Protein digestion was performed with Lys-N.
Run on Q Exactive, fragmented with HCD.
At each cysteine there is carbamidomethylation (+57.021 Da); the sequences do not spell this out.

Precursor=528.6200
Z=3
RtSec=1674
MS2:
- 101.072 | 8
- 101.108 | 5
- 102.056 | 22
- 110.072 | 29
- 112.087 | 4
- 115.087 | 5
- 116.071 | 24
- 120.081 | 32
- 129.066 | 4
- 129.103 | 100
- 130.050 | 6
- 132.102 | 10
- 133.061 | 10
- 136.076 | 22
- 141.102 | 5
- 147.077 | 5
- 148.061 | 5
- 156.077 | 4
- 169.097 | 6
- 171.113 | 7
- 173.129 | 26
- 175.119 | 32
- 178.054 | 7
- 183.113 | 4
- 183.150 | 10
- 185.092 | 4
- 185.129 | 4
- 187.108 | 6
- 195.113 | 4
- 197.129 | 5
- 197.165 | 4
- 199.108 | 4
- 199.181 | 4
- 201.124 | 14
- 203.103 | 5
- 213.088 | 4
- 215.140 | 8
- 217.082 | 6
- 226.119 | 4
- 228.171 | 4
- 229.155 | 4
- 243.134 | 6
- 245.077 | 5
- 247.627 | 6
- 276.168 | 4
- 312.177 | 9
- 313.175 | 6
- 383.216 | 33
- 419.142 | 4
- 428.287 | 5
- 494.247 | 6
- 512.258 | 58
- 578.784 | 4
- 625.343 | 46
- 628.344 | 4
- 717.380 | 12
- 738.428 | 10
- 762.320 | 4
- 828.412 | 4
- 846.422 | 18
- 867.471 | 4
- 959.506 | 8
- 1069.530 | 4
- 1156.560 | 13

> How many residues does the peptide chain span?
Peptide length = 14 residues.

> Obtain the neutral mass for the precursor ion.
The expression (m/z − 1.00728) × 3 evaluates to 1582.838 Da.

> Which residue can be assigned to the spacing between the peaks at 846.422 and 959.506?
The difference is 113.084, which corresponds to leucine or isoleucine (L/I), residue mass 113.084.

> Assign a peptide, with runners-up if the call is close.
* KVTVSSDELLEAHR, 0.99

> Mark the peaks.
175.119 -> y1 | 312.177 -> y2 | 383.216 -> y3 | 512.258 -> y4 | 625.343 -> y5 | 313.175 -> y5(2+) | 738.428 -> y6 | 867.471 -> y7 | 1069.530 -> y9 | 1156.560 -> y10 | 578.784 -> y10(2+) | 228.171 -> b2 | 428.287 -> b4 | 717.380 -> b7 | 846.422 -> b8 | 959.506 -> b9 | 494.247 -> y4-18 | 247.627 -> y4-18(2+) | 828.412 -> b8-18 | 101.108 -> a1 | 169.097 -> internal-VS-18 | 173.129 -> internal-VT-28 | 183.113 -> internal-VT-18 | 187.108 -> internal-VS | 201.124 -> internal-VT | 215.140 -> internal-EL-28 | 217.082 -> internal-DE-28 | 243.134 -> internal-EL | 245.077 -> internal-DE | 419.142 -> internal-SSDE | 102.056 -> imm E | 110.072 -> imm H | 112.087 -> imm R-17

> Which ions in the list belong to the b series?
b2, b4, b7, b8 and b9.

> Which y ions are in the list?
y1, y2, y3, y4, y5, y6, y7, y9 and y10.